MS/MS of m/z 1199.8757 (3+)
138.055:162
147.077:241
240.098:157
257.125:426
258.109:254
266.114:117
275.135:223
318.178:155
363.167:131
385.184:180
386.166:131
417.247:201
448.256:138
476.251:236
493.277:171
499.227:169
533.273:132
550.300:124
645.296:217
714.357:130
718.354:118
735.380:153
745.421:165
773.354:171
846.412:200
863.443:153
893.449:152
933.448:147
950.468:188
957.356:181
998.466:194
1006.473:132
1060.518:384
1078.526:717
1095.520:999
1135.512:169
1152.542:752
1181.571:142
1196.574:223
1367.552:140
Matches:
#1 QGPPLGGQQSQPSAGDGNQDDGPQQGPPQQGGQQQQ at M+1 - 90%
Calculated mass: 3595.5908 Da; Intensity explained: 75%; Backbone bonds with an ion: 13 of 35; Precursor neutral mass: 3596.605 Da (M+1 peak); Order taken from the database: Q1-L5, G7-Q8, P12-Q25, P28-Q29, G31-Q34
Annotation: 147.077: y1 +Q, 275.135: y2 +Q, 645.296: y6, 773.354: y7 +Q, 998.466: y9 +PQ, 1095.520: y10 +P, 1152.542: y11 +G, 493.277: b5, 550.300: b6 +G, 735.380: b8 +GQ, 863.443: b9 +Q, 950.468: b10 +S, 1078.526: b11 +Q, 257.125: y2-H2O, 258.109: y2-NH3, 385.184: y3-H2O, 386.166: y3-NH3, 1135.512: y11-NH3, 266.114: b3-NH3, 363.167: b4-NH3, 476.251: b5-NH3, 533.273: b6-NH3, 718.354: b8-NH3, 846.412: b9-NH3, 933.448: b10-NH3, 1060.518: b11-H2O

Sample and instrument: Origin (species): Homo sapiens. Sample details: material: stimulated saliva; extract: LysC and trypsin digest; method: nano-LC C18 reversed phase, Q Exactive HF, top12 DDA HCD. Fragmentation technique: HCD.